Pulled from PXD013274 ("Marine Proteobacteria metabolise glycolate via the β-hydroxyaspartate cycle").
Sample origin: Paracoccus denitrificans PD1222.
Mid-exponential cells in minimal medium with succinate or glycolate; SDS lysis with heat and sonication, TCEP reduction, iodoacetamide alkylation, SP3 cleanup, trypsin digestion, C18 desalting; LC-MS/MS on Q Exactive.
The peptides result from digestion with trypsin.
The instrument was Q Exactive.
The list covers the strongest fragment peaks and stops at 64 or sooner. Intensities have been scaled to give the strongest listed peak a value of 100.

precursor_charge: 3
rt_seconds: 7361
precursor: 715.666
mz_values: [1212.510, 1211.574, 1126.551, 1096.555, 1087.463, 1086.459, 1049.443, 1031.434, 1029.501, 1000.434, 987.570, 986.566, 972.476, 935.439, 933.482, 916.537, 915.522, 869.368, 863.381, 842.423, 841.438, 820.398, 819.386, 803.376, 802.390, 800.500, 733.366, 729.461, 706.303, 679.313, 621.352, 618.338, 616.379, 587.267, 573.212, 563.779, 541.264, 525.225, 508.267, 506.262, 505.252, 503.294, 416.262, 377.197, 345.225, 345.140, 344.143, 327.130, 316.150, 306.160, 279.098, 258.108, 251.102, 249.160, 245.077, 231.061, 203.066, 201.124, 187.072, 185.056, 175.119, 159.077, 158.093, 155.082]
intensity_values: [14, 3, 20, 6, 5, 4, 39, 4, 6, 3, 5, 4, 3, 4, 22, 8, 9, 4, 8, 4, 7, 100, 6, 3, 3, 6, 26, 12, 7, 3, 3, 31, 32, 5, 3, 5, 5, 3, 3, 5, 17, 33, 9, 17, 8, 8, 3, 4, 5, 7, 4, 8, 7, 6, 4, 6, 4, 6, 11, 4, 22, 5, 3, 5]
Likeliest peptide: DDLKDEFADYLSDLQAMR
Match confidence: very strong, 99%
Explained intensity: 58%
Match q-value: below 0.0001
Taxon: Paracoccus denitrificans
Annotated peaks: 158.093 y1-NH3; 175.119 y1; 201.124 int LS; 203.066 a2; 231.061 b2; 245.077 int DE; 251.102 int DY-CO; 279.098 int DY; 306.160 y2; 316.150 a3; 344.143 b3; 377.197 y3; 505.252 y4; 525.225 b9 2+; 587.267 b5; 618.338 y5; 733.366 y6; 802.390 y7-H2O; 803.376 y7-NH3; 820.398 y7; 863.381 b7; 933.482 y8; 1031.434 b9-H2O; 1049.443 b9; 1096.555 y9; 1211.574 y10; 1212.510 b10
Probably co-isolated: ADASPVTEADEAADALISAGLR [z=3] - 187.072 b2; 258.108 b3; 345.140 b4; 345.225 y3; 416.262 y4; 503.294 y5; 541.264 b6; 616.379 y6; 729.461 y7; 800.500 y8; 915.522 y9; 986.566 y10; 1086.459 b11